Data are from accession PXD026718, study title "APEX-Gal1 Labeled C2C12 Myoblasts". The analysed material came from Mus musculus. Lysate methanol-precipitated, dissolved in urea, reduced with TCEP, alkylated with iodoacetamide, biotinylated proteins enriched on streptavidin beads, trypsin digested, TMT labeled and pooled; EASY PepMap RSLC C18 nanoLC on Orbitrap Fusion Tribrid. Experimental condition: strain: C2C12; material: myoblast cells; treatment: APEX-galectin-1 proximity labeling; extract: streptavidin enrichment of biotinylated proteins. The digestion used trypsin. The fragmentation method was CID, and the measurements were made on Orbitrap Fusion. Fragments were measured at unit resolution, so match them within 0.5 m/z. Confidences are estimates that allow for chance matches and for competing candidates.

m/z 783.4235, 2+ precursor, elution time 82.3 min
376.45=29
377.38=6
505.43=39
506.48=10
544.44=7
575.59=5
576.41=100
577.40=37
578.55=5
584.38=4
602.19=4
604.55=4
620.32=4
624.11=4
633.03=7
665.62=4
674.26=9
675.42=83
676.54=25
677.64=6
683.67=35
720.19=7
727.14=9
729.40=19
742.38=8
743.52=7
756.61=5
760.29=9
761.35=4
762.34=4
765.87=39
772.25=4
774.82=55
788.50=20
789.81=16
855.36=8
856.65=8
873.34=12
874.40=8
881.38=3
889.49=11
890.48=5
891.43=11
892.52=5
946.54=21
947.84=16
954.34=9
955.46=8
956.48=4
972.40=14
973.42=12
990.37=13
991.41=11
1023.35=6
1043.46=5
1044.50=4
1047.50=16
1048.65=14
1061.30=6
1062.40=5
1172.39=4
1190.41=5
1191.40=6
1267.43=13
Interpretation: LSTGC[+57.0215]TGTLVAEK[+229.1629]
Reliability: very strong
Modifications: carbamidomethylation on C5 and a TMT 6/10/11-plex tag on K13
Theoretical neutral mass: 1564.8333 Da
Mass error: -0.6 ppm
Intensity explained: 68%
Cleavages seen: 12 of 12
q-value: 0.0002
Source protein: Serine protease 23 (Prss23, Q9D6X6)
Taxon: Mus musculus
Precursor neutral mass: 1564.832 Da
Residues the ladder does not order: none
Fragment annotation: y1 at 376.45, y2 at 505.43, y3 at 576.41, y4 at 675.42, y5 at 788.50, y6 at 889.49, y7 at 946.54, y8 at 1047.50, y9++ at 604.55, y10++ at 633.03, y11++ at 683.67, y12++ at 727.14, b6 at 620.32, b9 at 891.43, b10 at 990.37, b6-H2O at 602.19, b8-H2O at 760.29, b9-H2O at 873.34, b10-H2O at 972.40, b11-H2O at 1043.46, parent-H2O++ at 774.82, y1 isotope at 377.38, y2 isotope at 506.48, y3 isotope at 577.40, y4 isotope at 676.54, b8-H2O isotope at 761.35, b9-H2O isotope at 874.40, y6 isotope at 890.48, b9 isotope at 892.52, b11-H2O isotope at 1044.50